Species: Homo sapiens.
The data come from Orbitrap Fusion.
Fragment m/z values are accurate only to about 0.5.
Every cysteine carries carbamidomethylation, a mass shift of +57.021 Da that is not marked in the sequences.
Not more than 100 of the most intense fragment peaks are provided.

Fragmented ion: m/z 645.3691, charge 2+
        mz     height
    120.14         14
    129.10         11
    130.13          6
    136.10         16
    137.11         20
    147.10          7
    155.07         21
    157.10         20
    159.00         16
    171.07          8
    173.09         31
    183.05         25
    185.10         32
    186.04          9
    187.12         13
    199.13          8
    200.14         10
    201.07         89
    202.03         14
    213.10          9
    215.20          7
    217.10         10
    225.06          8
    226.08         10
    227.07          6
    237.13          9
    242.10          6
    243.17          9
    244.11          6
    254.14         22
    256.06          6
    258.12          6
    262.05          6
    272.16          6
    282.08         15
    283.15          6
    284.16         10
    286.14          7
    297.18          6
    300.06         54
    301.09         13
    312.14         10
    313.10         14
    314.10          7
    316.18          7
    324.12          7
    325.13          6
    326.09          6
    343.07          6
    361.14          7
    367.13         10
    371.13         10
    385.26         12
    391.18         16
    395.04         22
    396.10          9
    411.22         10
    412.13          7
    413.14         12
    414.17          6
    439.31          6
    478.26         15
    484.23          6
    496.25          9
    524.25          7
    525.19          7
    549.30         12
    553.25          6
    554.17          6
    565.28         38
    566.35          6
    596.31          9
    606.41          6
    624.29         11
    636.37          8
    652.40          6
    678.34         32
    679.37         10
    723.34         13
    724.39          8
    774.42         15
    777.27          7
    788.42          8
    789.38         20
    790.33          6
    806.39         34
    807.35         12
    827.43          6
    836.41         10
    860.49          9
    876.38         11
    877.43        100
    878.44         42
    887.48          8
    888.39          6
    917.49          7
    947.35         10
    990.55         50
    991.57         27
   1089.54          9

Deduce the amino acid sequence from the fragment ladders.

Precursor at m/z 645.3691 and 2+, hence neutral mass 1288.724 Da.

The y-ion series, read from the C-terminus, with a start of 19.018 (water plus a proton):
y? 155.07: +136.05 = residues not identified by this step
y? 254.14: +99.07 = V
y? 391.18: +137.04 = H
y? 478.26: +87.08 = S
y? 565.28: +87.02 = S
y? 678.34: +113.06 = L/I
y? 806.39: +128.05 = K/Q
y? 877.43: +71.04 = A
y? 990.55: +113.12 = L/I
y? 1089.54: +98.99 = V
MH+ - last y ion: 200.19 = a mass that would fit A + E, or L/I + S, or T + V

The b ions, taken from the N-terminus, build up from a proton (1.007):
b2 201.07: +200.06 = a mass that would fit A + E, or L/I + S, or T + V
b3 300.06: +98.99 = V
b4 413.14: +113.08 = L/I
b5 484.23: +71.09 = A

The steps fix <200.06>VLA(K/Q)LSSHV<136.05>, where a mass stands for residues that they leave open. L is written for L/I.

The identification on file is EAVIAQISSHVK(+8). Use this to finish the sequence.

The gap of 200.06 is EA, calculated 200.080.
The gap of 136.05 is K(+8), calculated 136.109.
Total: 1288.723 Da calculated, 1288.724 Da from the precursor.

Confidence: 0.99
Peak labels: y1-H2O at 137.11; y1 at 155.07; a2 at 173.09; b2-H2O at 183.05; b2 at 201.07; y2-NH3 at 237.13; y2 at 254.14; a3 at 272.16; b3-H2O at 282.08; b3 at 300.06; a4 at 385.26; y3 at 391.18; b4 at 413.14; y8²⁺ at 439.31; y4 at 478.26; b5 at 484.23; y5 at 565.28; y5 iso1 at 566.35; precursor-H2O²⁺ at 636.37; y6 at 678.34; y6 iso1 at 679.37; y7-H2O at 788.42; y7-NH3 at 789.38; y7-NH3 iso1 at 790.33; y7 at 806.39; y7 iso1 at 807.35; y8 at 877.43; y8 iso1 at 878.44; y9 at 990.55; y9 iso1 at 991.57; y10 at 1089.54